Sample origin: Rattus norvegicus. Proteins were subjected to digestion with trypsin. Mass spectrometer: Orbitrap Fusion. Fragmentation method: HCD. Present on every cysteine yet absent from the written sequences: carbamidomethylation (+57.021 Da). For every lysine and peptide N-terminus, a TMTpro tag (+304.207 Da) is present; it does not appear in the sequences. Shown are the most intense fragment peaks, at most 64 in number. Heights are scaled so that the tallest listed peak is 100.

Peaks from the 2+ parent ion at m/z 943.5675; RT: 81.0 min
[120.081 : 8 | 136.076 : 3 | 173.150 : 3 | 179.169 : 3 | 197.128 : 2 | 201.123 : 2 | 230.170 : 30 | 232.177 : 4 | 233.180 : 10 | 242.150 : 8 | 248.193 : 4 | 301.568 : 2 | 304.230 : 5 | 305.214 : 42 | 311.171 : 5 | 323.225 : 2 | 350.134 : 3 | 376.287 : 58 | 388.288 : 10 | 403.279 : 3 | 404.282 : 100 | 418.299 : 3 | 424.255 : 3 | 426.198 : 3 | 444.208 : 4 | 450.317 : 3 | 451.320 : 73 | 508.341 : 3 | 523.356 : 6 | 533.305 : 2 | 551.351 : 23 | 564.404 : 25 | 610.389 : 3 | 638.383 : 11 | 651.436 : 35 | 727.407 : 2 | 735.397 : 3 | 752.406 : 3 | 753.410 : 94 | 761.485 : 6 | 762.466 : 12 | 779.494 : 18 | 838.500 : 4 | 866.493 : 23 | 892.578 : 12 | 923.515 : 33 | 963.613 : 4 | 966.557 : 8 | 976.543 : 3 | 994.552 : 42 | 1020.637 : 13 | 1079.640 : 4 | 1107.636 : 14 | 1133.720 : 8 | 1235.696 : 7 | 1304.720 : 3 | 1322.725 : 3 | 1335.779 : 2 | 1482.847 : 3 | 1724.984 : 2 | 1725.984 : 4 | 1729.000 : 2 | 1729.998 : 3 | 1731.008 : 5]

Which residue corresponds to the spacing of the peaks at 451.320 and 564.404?
That is a gap of 113.084, so it matches leucine or isoleucine (L/I) (residue mass 113.084).

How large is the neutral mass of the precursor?
Result 1885.120 Da; calc: (m/z − 1.00728) × 2.

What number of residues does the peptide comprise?
Residues: 12.

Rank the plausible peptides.
VFSDIGAIQSLK, 99%

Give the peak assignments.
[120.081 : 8 imm(F) | 136.076 : 3 ? | 173.150 : 3 ? | 179.169 : 3 ? | 197.128 : 2 ? | 201.123 : 2 internal SL | 230.170 : 30 ? | 232.177 : 4 ? | 233.180 : 10 ? | 242.150 : 8 internal IQ | 248.193 : 4 ? | 301.568 : 2 ? | 304.230 : 5 ? | 305.214 : 42 whole tag | 311.171 : 5 ? | 323.225 : 2 ? | 350.134 : 3 internal FSD | 376.287 : 58 a1 | 388.288 : 10 ? | 403.279 : 3 ? | 404.282 : 100 b1 | 418.299 : 3 ? | 424.255 : 3 ? | 426.198 : 3 ? | 444.208 : 4 ? | 450.317 : 3 ? | 451.320 : 73 y1 | 508.341 : 3 ? | 523.356 : 6 a2 | 533.305 : 2 ? | 551.351 : 23 b2 | 564.404 : 25 y2 | 610.389 : 3 a3 | 638.383 : 11 b3 | 651.436 : 35 y3 | 727.407 : 2 ? | 735.397 : 3 b4-H2O | 752.406 : 3 ? | 753.410 : 94 b4 | 761.485 : 6 y4-H2O | 762.466 : 12 y4-NH3 | 779.494 : 18 y4 | 838.500 : 4 a5 | 866.493 : 23 b5 | 892.578 : 12 y5 | 923.515 : 33 b6 | 963.613 : 4 y6 | 966.557 : 8 a7 | 976.543 : 3 b7-H2O | 994.552 : 42 b7 | 1020.637 : 13 y7 | 1079.640 : 4 a8 | 1107.636 : 14 b8 | 1133.720 : 8 y8 | 1235.696 : 7 b9 | 1304.720 : 3 b10-H2O | 1322.725 : 3 b10 | 1335.779 : 2 y10 | 1482.847 : 3 y11 | 1724.984 : 2 ? | 1725.984 : 4 ? | 1729.000 : 2 ? | 1729.998 : 3 ? | 1731.008 : 5 ?]

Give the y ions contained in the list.
y1, y2, y3, y4, y5, y6, y7, y8, y10 and y11.

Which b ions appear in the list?
b1, b2, b3, b4, b5, b6, b7, b8, b9 and b10.

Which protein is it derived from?
NAD(+) hydrolase SARM1 (Sarm1, D3ZUM2), residues 364 to 375.

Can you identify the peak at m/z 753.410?
What appears at m/z 753.410 is b4, namely the first 4 residues (VFSD), charge 1+.